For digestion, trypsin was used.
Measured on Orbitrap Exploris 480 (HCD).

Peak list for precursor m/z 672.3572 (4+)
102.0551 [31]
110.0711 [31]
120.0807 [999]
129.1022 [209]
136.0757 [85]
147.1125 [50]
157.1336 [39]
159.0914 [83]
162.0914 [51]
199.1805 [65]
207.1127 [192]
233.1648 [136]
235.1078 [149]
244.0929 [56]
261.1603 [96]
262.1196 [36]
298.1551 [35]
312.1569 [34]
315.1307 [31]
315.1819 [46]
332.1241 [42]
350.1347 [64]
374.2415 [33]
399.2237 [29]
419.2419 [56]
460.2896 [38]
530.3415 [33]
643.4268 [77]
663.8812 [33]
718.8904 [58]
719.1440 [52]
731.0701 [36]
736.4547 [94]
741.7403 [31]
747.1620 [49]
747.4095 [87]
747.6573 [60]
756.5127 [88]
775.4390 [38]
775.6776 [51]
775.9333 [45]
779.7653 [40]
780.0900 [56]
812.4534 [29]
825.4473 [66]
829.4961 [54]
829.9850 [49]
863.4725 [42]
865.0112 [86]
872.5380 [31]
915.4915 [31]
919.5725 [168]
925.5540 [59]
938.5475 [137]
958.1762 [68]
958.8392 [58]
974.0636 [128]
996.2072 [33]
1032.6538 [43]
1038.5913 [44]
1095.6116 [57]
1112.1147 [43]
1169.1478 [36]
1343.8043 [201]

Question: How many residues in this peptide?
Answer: Its length is 22 residues.

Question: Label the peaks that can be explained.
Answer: 102.0551 = Imm-E, 120.0807 = Imm-F, 129.1022 = y1-H2O, 136.0757 = Imm-Y, 147.1125 = y1, 159.0914 = Imm-W, 207.1127 = a2, 235.1078 = b2, 244.0929 = internal NE, 262.1196 = internal FN, 312.1569 = internal PDV, 315.1307 = internal NEA, 315.1819 = internal WK, 332.1241 = b3-H2O, 350.1347 = b3, 374.2415 = y3, 460.2896 = y7²⁺, 530.3415 = y4, 643.4268 = y5, 736.4547 = y12²⁺, 756.5127 = y6, 779.7653 = y19³⁺, 829.4961 = y13²⁺, 865.0112 = y14²⁺, 919.5725 = y7, 938.5475 = y15²⁺, 974.0636 = y16²⁺, 1032.6538 = y8, 1038.5913 = y17²⁺, 1095.6116 = y18²⁺, 1169.1478 = y19²⁺, 1343.8043 = y11

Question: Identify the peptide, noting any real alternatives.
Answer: {"FSDFNEAFAWKPDVIYLLRVQK": "99%"}

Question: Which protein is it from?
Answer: Aspartate carbamoyltransferase catalytic subunit (pyrB, B2ULR3), residues 205 to 226.

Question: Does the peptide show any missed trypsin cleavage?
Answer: Yes, 1: after R19.

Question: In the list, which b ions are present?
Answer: b2 and b3.

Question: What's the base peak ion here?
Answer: m/z 120.0807 is due to Imm-F, that is, the immonium ion of phenylalanine.